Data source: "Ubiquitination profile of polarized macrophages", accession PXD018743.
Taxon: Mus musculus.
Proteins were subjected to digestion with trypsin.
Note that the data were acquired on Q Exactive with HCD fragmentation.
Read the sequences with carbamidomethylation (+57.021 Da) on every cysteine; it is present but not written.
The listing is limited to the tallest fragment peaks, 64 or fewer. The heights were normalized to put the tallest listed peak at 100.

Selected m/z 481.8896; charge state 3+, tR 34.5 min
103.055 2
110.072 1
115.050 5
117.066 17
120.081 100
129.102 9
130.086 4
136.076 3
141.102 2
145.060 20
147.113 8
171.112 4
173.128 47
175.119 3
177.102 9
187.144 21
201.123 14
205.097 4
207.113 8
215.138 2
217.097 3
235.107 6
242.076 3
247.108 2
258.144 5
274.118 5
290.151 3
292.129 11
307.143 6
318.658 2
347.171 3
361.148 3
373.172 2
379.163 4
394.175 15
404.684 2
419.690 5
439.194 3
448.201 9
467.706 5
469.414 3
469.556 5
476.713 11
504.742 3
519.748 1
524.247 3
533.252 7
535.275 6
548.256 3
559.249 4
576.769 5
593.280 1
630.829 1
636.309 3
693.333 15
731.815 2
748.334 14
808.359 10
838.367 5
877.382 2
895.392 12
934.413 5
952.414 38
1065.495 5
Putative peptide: SGFSLGSDGK[GG]SCK
Confidence: 99%
PTMs: a diglycine remnant of ubiquitin on K10
Mass error: +0.7 ppm
Matched intensity: 79%
Bond coverage: 11 of 12
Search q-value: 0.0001
From protein: Prolow-density lipoprotein receptor-related protein 1 (Lrp1, Q91ZX7)
Residues: 509-521
Taxon: Mus musculus
Stretches of unproven order: S1-G2
Assigned peaks: 117.066 (a2), 120.081 (imm F), 129.102 (y1-H2O), 130.086 (y1-NH3), 145.060 (b2), 147.113 (y1), 171.112 (internal-LG), 173.128 (internal-SL-CO), 177.102 (internal-GF-CO), 201.123 (internal-SL), 205.097 (internal-GF), 207.113 (internal-FS-CO), 217.097 (internal-FS-H2O), 235.107 (internal-FS), 258.144 (internal-SLG), 274.118 (b3-H2O), 292.129 (b3), 307.143 (y2), 318.658 (y4++), 347.171 (y5++), 361.148 (b4-H2O), 373.172 (internal-LGSD), 379.163 (b4), 394.175 (y3), 404.684 (y6++), 439.194 (y7-H2O++), 448.201 (y7++), 467.706 (y8-H2O++), 476.713 (y8++), 524.247 (y9-H2O++), 533.252 (y9++), 576.769 (y10++), 693.333 (y5), 877.382 (y7-H2O), 895.392 (y7), 952.414 (y8), 1065.495 (y9)